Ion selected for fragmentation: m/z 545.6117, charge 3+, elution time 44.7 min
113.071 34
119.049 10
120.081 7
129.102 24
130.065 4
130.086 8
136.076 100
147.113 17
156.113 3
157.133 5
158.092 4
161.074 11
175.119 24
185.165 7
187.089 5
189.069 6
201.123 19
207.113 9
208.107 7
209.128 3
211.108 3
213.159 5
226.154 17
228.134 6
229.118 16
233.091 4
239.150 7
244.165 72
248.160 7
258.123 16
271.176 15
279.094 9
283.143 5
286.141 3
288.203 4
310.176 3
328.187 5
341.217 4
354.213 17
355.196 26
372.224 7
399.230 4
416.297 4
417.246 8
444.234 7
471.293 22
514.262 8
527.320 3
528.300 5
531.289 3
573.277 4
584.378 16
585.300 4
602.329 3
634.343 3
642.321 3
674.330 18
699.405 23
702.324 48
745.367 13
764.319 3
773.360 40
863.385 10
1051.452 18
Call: GMVREEAYDLVQPK [near certain]
Modifications: none | Monoisotopic mass: 1633.8134 Da | Mass error: -0.1 ppm | Matched intensity: 70% | Cleavages seen: 11 of 13 | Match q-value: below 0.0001 | Source protein: Adenylosuccinate lyase (purB, A0A0B6ANR6) | Protein positions: 365-378 | Precursor neutral mass: 1633.813 Da
Ion assignments:
mz,ion
147.113,y1+
244.165,y2+
372.224,y3+
471.293,y4+
584.378,y5+
699.405,y6+
189.069,b2+
444.234,b4+
573.277,b5+
702.324,b6+
773.360,b7+
1051.452,b9+
129.102,y1-H2O+
130.086,y1-NH3+
226.154,y2-H2O+
354.213,y3-H2O+
355.196,y3-NH3+
161.074,a2+
674.330,a6+
745.367,a7+
185.165,LV-CO internal
201.123,DL-CO internal
213.159,LV internal
228.134,VQ internal
229.118,DL internal
328.187,DLV internal
341.217,LVQ internal
514.262,VREE internal
136.076,imm Y

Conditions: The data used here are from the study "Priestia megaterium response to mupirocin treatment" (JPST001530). Sample origin: Priestia megaterium NBRC 15308 = ATCC 14581. Recorded for this sample: strain: NBRC 15308 (ATCC 14581). Protease: trypsin. The instrument was Q Exactive.